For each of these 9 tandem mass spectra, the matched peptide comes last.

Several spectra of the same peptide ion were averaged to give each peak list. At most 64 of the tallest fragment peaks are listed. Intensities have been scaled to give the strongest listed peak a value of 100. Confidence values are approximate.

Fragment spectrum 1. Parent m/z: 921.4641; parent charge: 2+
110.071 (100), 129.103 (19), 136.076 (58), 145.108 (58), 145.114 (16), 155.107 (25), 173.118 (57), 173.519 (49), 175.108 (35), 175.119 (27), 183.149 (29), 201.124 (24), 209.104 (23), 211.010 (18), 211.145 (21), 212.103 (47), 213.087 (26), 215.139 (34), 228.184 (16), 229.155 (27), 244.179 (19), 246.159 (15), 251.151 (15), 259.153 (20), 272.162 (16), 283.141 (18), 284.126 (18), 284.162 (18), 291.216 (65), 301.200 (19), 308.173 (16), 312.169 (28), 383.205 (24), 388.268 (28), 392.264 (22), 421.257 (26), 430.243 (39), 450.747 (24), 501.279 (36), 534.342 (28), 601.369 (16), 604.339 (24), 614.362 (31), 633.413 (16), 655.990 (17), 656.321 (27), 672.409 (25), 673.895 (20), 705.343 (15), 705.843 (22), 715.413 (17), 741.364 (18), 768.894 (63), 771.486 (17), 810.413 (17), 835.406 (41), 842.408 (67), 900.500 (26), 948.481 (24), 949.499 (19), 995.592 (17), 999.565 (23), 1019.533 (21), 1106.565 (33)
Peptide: [iTRAQ4plex]-TLIEALDT[Phospho]M[Oxidation]EPPK[iTRAQ4plex]
ID confidence: 0.90
Molecular formula: C72[13C]6H133N16[15N]2O28PS | Backbone bonds with an ion: 6 of 12
Peak labels: intact tag at 145.108, b(1) at 246.159, y(1) at 291.216, y(2) at 388.268, b(4) at 601.369, y(4) at 614.362, b(5) at 672.409

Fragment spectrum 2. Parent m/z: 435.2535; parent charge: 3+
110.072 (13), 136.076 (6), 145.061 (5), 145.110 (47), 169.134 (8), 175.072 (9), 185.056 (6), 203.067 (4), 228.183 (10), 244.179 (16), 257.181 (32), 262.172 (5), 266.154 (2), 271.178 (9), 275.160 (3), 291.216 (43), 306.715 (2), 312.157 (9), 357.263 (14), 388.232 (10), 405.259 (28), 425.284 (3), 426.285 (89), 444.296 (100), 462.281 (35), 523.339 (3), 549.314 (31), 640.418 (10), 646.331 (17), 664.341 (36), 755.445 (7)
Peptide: [iTRAQ4plex]-VLSPVDSGNK[iTRAQ4plex]
ID confidence: 0.99
Molecular formula: C51[13C]6H98N14[15N]2O18 | Backbone bonds with an ion: 8 of 9
Peak labels: int SG at 145.061, intact tag at 145.110, int DS-CO at 175.072, int DS-H2O at 185.056, int DS at 203.067, b(1) at 244.179, y(4)-H2O 2+ at 266.154, y(4) 2+ at 275.160, y(1) at 291.216, int PVD at 312.157, b(2) at 357.263, y(2)-NH3 at 388.232, y(2) at 405.259, b(3)-H2O at 426.285, b(3) at 444.296, y(3) at 462.281, b(4)-H2O at 523.339, y(4) at 549.314, b(5) at 640.418, y(5)-H2O at 646.331, y(5) at 664.341, b(6) at 755.445

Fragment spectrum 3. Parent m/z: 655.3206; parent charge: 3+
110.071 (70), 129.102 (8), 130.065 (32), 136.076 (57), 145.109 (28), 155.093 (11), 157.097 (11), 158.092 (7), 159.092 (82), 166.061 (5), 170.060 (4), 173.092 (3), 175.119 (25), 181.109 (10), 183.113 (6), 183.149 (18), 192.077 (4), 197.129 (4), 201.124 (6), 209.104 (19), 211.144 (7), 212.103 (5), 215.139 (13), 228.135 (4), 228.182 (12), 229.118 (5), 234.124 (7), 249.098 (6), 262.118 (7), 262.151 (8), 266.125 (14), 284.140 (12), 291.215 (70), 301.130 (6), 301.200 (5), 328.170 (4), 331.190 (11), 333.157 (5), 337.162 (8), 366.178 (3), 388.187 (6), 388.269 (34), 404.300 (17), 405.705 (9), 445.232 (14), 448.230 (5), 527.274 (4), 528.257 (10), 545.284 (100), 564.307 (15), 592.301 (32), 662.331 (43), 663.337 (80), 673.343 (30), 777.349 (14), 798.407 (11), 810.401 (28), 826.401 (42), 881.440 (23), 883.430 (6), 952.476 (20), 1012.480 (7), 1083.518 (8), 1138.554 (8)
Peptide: [iTRAQ4plex]-WNFAYWAAHQPWSR
ID confidence: 0.99
Molecular formula: C93[13C]3H122N25[15N]O20 | Backbone bonds with an ion: 13 of 13
Peak labels: H immonium at 110.071, Y immonium at 136.076, intact tag at 145.109, y(1)-NH3 at 158.092, W immonium at 159.092, y(1) at 175.119, int AH-CO at 181.109, int AH at 209.104, int NF-CO at 234.124, int NF at 262.118, y(2) at 262.151, int HQ at 266.125, int PW at 284.140, y(5)-H2O 2+ at 328.170, b(1) at 331.190, int NFA at 333.157, int AHQ at 337.162, y(6) 2+ at 405.705, b(2) at 445.232, y(3) at 448.230, y(4)-H2O at 527.274, y(4)-NH3 at 528.257, y(4) at 545.284, a(3) at 564.307, b(3) at 592.301, b(4) at 663.337, y(5) at 673.343, a(5) at 798.407, y(6) at 810.401, b(5) at 826.401, y(7) at 881.440, y(8) at 952.476, b(6) at 1012.480, b(7) at 1083.518, y(9) at 1138.554

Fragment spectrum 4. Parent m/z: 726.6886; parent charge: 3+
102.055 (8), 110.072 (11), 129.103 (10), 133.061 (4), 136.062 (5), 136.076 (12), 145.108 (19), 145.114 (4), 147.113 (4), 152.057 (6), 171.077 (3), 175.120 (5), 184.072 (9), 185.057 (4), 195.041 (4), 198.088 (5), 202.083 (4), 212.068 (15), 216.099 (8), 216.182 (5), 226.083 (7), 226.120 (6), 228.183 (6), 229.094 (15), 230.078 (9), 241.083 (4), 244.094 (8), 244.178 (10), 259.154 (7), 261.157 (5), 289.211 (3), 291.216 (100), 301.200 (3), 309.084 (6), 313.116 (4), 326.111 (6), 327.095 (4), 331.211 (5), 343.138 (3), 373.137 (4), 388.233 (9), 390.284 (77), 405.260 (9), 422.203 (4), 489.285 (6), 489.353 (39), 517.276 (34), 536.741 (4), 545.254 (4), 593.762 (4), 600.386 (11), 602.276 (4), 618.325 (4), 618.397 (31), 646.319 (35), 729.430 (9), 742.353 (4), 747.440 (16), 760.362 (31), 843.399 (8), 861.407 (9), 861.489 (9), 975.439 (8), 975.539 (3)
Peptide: [iTRAQ4plex]-VSGEENTNNNNNEEVVK[iTRAQ4plex]
ID confidence: 0.99
Molecular formula: C82[13C]6H144N26[15N]2O36 | Backbone bonds with an ion: 13 of 16
Peak labels: E immonium at 102.055, intact tag at 145.108, int NT-H2O at 198.088, int NT at 216.099, a(1) at 216.182, int EN-H2O at 226.083, int NN at 229.094, int EN at 244.094, b(1) at 244.178, y(1) at 291.216, b(2) at 331.211, int NNN at 343.138, int EEN at 373.137, b(3) at 388.233, y(2) at 390.284, a(4) at 489.285, y(3) at 489.353, b(4) at 517.276, y(4)-H2O at 600.386, a(5) at 618.325, y(4) at 618.397, b(5) at 646.319, y(5)-H2O at 729.430, b(6)-H2O at 742.353, y(5) at 747.440, b(6) at 760.362, b(7)-H2O at 843.399, b(7) at 861.407, y(6) at 861.489

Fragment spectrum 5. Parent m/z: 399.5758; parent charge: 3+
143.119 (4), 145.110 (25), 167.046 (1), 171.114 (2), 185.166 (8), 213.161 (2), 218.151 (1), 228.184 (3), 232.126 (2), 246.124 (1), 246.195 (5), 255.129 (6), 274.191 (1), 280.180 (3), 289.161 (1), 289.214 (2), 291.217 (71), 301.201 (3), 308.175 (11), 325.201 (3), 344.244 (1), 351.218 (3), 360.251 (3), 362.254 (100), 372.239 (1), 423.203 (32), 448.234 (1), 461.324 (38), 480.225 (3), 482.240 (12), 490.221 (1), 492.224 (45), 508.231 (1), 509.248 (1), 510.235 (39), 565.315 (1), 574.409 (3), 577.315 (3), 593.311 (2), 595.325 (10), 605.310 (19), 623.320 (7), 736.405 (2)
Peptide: [iTRAQ4plex]-YDSIIVAK[iTRAQ4plex]
ID confidence: 0.99
Molecular formula: C50[13C]6H93N11[15N]2O15 | Backbone bonds with an ion: 7 of 7
Peak labels: int VA-CO at 143.119, intact tag at 145.110, int VA at 171.114, int IV-CO at 185.166, int IV at 213.161, y(1)-NH3 at 274.191, a(1) at 280.180, y(1) at 291.217, b(1) at 308.175, y(2)-H2O at 344.244, y(2) at 362.254, b(2) at 423.203, y(3) at 461.324, a(3) at 482.240, b(3)-H2O at 492.224, b(3) at 510.235, y(4) at 574.409, a(4) at 595.325, b(4)-H2O at 605.310, b(4) at 623.320, b(5) at 736.405

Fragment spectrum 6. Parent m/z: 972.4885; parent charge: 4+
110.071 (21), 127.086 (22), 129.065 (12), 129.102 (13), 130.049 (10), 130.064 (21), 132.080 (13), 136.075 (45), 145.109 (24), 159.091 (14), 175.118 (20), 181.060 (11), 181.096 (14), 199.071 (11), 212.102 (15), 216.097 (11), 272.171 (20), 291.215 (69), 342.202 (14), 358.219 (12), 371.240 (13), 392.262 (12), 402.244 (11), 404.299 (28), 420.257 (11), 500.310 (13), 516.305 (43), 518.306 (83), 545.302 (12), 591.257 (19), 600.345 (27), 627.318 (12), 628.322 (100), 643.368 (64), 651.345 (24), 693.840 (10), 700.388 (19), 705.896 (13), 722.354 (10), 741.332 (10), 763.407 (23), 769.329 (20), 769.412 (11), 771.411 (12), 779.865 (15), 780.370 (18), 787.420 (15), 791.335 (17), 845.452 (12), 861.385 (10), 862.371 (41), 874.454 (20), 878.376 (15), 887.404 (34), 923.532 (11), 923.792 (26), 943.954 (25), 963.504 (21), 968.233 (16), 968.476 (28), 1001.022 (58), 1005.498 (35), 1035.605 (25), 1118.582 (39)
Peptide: [iTRAQ4plex]-VGGWVGSSMIHMGDTNIPNTFMFIDK[iTRAQ4plex]YTQVPR
ID confidence: 0.99
Molecular formula: C169[13C]6H268N44[15N]2O48S3 | Backbone bonds with an ion: 21 of 31
Peak labels: H immonium at 110.071, Y immonium at 136.075, intact tag at 145.109, W immonium at 159.091, y(1) at 175.118, int PN at 212.102, int TN at 216.097, y(2) at 272.171, b(3) at 358.219, y(3) at 371.240, y(7) 2+ at 518.306, int PNTFM at 591.257, y(5) at 600.345, b(11) 2+ at 628.322, b(5) at 643.368, b(12) 2+ at 693.840, b(6) at 700.388, y(10) 2+ at 705.896, b(13) 2+ at 722.354, y(6) at 763.407, b(7)-H2O at 769.412, y(11) 2+ at 771.411, b(14) 2+ at 779.865, b(14) 2+ isotope at 780.370, b(7) at 787.420, b(8) at 874.454, b(16) 2+ at 887.404, y(22) 3+ at 923.792, b(17) 2+ at 943.954, parent-NH3 4+ at 968.233, parent-NH3 4+ isotope at 968.476, y(15) 2+ at 1001.022, b(9) at 1005.498, y(7) at 1035.605, b(10) at 1118.582

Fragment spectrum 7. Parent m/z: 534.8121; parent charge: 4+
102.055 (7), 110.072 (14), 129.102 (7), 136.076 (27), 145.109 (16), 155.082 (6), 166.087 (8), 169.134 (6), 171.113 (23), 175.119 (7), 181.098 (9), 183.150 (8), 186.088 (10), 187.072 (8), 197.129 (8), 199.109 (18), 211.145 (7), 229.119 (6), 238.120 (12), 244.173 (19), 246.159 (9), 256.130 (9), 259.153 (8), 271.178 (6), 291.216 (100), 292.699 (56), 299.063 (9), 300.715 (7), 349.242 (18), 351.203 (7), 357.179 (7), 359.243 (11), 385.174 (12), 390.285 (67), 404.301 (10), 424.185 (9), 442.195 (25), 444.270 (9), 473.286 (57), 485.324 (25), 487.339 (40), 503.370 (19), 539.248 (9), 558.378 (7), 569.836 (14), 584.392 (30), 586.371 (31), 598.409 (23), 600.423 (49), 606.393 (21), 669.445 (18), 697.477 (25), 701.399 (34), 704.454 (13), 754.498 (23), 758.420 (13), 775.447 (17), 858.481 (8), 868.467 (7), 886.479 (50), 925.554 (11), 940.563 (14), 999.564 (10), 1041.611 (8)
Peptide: [iTRAQ4plex]-TLNINGQIPTGEGPPLVK[iTRAQ4plex]
ID confidence: 0.99
Molecular formula: C90[13C]6H162N24[15N]2O28 | Backbone bonds with an ion: 13 of 17
Peak labels: E immonium at 102.055, intact tag at 145.109, int PTG-H2O at 238.120, b(1) at 246.159, int PTG at 256.130, y(1) at 291.216, y(4) 2+ at 300.715, y(5) 2+ at 349.242, b(2) at 359.243, int PTGE at 385.174, y(2) at 390.285, int PTGEG at 442.195, b(3) at 473.286, y(3) at 503.370, int PTGEGP at 539.248, a(4) at 558.378, y(10) 2+ at 569.836, b(4) at 586.371, y(4) at 600.423, y(5) at 697.477, y(6) at 754.498, b(7)-NH3 at 868.467, y(8) at 940.563, y(9) at 1041.611

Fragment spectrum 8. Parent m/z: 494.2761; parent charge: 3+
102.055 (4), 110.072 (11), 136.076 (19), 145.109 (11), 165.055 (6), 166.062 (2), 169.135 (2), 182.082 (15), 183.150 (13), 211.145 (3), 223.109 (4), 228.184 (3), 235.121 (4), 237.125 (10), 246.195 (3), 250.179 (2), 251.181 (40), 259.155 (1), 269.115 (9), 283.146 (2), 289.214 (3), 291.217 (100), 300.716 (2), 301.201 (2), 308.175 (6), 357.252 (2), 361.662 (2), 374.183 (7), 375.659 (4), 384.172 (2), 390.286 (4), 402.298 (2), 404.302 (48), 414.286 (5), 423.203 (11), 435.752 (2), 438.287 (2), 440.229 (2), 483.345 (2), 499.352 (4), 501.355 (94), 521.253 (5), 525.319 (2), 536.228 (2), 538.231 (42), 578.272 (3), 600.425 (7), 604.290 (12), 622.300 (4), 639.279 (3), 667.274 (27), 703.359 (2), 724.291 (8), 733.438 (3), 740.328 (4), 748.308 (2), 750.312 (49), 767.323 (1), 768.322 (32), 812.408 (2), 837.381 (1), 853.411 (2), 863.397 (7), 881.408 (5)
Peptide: [iTRAQ4plex]-YDDETIVPLK[iTRAQ4plex]
ID confidence: 0.99
Molecular formula: C62[13C]6H109N13[15N]2O21 | Backbone bonds with an ion: 9 of 9
Peak labels: E immonium at 102.055, Y immonium at 136.076, intact tag at 145.109, int PL-CO at 183.150, int PL at 211.145, y(3) 2+ at 251.181, y(1) at 291.217, y(4) 2+ at 300.716, b(1) at 308.175, y(2) at 404.302, b(2) at 423.203, y(3)-H2O at 483.345, y(3) at 501.355, b(3) at 538.231, y(4) at 600.425, a(4) at 639.279, b(4) at 667.274, a(5) at 740.328, b(5)-H2O at 750.312, b(5) at 768.322, a(6) at 853.411, b(6)-H2O at 863.397, b(6) at 881.408

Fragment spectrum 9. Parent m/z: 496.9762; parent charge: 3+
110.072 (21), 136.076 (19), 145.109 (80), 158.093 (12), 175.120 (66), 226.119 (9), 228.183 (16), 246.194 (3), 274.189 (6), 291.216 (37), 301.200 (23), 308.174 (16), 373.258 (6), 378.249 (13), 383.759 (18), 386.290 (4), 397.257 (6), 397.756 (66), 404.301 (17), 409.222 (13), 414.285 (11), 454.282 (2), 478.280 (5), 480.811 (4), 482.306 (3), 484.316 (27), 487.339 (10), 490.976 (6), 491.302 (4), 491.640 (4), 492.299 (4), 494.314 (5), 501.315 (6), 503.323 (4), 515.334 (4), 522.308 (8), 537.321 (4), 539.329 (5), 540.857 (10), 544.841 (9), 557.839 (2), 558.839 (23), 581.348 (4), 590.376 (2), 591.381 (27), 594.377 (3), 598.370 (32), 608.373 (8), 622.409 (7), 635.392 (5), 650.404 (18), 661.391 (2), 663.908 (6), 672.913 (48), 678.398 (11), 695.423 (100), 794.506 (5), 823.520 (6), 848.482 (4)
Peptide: [iTRAQ4plex]-YTIK[iTRAQ4plex]PPQVVR
ID confidence: 0.99
Molecular formula: C64[13C]6H117N17[15N]2O16 | Backbone bonds with an ion: 9 of 9
Peak labels: Y immonium at 136.076, intact tag at 145.109, y(1)-NH3 at 158.093, y(1) at 175.120, int PQ at 226.119, y(2) at 274.189, b(1) at 308.174, y(3) at 373.258, int IK[iTRAQ4plex] at 386.290, b(4) 2+ at 397.756, b(2) at 409.222, y(7) 2+ at 484.316, int TIK[iTRAQ4plex] at 487.339, parent-H2O 3+ at 490.976, parent-NH3 3+ at 491.302, parent-NH3 3+ isotope at 491.640, a(3) at 494.314, y(4) at 501.315, b(3) at 522.308, y(8) 2+ at 540.857, b(7) 2+ at 558.839, y(5)-NH3 at 581.348, y(9) 2+ at 591.381, y(5) at 598.370, b(8) 2+ at 608.373, y(6)-NH3 at 678.398, y(6) at 695.423, b(4) at 794.506

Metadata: Biological source: Plasmodium falciparum. Fragmentation = HCD.